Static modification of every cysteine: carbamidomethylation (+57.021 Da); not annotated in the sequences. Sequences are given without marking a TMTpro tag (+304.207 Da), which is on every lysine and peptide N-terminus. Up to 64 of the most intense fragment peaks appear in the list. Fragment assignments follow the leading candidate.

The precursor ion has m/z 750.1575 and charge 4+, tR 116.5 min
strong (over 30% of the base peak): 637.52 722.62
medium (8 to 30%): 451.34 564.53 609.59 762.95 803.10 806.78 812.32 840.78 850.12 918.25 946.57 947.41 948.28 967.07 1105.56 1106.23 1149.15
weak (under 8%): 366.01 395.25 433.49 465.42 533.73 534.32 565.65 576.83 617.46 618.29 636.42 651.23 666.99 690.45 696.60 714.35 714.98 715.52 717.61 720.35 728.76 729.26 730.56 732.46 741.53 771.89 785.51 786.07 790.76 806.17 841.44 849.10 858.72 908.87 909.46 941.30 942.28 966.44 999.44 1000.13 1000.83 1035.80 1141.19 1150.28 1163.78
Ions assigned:
* 451.34 = y1+
* 564.53 = y2+
* 785.51 = y10++
* 918.25 = y12++
* 617.46 = b3+
* 730.56 = b4+
* 858.72 = b5+
* 1163.78 = b8+
* 714.98 = b10++
* 1105.56 = b16++
* 1149.15 = b17++
* 812.32 = b18+++
* 565.65 = y2+ isotope
Candidates, best first:
1. LAQLQAAYHQLFQDYDSHIK (99%)
PTMs: only the fixed ones; Chemical formula: C125[13C]14H211N31[15N]4O38; Matched intensity: 21%; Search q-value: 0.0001; Protein match: NF-kappa-B essential modulator (Ikbkg, O88522); Position in protein: 227-246; Stretches of unproven order: L1-Q3, A6-Y8, H9-Q10, L11-D16

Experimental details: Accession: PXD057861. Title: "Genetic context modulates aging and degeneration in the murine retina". The sample was taken from Mus musculus. Conditions of this sample: material: retina; mixed conditions: nine mouse strains at 4, 12 and 18 months, both sexes, plus pooled carrier channel. Digestion enzyme: trypsin. The instrument was Orbitrap Eclipse, and the fragmentation method was CID. Fragment m/z values are accurate only to about 0.5.